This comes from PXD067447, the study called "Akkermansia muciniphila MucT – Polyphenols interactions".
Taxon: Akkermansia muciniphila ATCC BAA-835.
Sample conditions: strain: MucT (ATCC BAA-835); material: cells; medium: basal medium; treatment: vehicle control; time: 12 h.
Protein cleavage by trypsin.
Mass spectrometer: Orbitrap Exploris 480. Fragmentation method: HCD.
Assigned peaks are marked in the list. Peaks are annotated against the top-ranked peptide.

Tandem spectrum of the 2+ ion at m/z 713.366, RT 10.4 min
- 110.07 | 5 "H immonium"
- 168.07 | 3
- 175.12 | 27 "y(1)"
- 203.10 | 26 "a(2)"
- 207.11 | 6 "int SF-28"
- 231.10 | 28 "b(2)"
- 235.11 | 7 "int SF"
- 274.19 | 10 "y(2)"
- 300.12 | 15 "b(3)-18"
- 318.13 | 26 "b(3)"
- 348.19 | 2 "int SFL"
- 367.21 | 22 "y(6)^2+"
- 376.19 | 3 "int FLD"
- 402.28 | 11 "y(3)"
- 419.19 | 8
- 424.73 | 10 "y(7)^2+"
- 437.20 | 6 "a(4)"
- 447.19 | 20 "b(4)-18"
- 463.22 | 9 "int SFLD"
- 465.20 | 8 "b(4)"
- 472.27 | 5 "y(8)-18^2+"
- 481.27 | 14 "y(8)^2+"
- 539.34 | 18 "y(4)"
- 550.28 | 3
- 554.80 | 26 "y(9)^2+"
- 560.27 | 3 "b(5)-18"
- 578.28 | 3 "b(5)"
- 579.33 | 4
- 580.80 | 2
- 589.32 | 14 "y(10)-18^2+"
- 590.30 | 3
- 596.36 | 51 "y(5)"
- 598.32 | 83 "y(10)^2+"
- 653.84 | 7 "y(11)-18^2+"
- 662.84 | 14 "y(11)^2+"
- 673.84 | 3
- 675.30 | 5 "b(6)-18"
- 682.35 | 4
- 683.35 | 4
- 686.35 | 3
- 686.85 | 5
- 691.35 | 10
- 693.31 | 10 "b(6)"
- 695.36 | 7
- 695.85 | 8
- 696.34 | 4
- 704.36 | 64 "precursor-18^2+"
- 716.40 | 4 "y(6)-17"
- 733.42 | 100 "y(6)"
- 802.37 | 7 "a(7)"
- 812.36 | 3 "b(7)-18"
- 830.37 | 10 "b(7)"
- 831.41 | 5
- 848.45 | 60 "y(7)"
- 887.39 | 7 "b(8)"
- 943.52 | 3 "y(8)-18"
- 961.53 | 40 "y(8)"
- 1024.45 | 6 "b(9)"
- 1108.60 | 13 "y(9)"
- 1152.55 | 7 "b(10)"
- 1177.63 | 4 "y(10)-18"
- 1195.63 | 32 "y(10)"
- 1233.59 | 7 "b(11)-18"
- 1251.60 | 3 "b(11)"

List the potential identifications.
TESFLDHGHKVR (almost certain)

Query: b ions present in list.
b2, b3, b4, b5, b6, b7, b8, b9, b10 and b11.

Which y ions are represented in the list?
y1, y2, y3, y4, y5, y6, y7, y8, y9, y10 and y11.

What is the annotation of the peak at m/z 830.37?
m/z 830.37: b(7), the first 7 residues (TESFLDH), charge 1+.

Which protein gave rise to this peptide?
Translation initiation factor IF-3 (infC, B2UMJ5), residues 120 to 131.